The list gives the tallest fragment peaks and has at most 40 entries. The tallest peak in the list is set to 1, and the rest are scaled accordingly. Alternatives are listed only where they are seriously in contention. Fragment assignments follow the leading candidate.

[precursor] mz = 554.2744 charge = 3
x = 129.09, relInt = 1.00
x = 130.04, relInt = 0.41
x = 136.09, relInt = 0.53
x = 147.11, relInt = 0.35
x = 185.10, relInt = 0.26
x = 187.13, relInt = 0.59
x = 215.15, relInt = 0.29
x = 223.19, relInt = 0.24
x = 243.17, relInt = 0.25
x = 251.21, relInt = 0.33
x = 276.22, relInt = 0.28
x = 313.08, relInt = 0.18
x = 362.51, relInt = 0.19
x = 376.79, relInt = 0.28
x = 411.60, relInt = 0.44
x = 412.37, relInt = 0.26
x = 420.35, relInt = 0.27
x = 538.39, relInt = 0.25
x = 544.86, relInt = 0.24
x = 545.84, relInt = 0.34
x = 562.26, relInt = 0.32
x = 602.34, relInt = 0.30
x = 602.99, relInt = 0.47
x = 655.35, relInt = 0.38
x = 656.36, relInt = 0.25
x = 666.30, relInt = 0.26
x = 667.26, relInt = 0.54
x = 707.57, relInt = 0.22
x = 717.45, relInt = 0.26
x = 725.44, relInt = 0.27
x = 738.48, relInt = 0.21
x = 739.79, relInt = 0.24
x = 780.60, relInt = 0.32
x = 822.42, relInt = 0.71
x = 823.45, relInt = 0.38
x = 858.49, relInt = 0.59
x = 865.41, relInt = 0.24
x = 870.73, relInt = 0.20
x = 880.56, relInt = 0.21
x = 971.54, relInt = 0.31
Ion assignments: 822.42 -> y8; 136.09 -> Imm-Y; 411.60 -> y8++; 823.45 -> y8 isotope; 655.35 -> b6; 147.11 -> y1; 780.60 -> y15++; 562.26 -> y6; 376.79 -> b7++; 276.22 -> y2; 420.35 -> b8++ or y4; 725.44 -> y7
Potential peptides:
1. TPGRGWPSPYAASGEK - 99%
Mods: none
Calculated mass: 1659.8005 Da
Intensity explained: 33%
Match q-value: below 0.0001
Protein match: A-kinase anchor protein 1, mitochondrial (Akap1, O08715)
Organism: Mus musculus

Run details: Organism of origin: Mus musculus. Experimental condition: strain: TX1072 female embryonic stem cell line or derived clone; material: embryonic stem cell nuclear extract; extract: anti-FLAG immunoprecipitation, on-bead digest. Digestion protease: trypsin. Instrument and fragmentation method: Orbitrap Fusion, HCD. The fragment scans are low resolution (about ±0.5 m/z).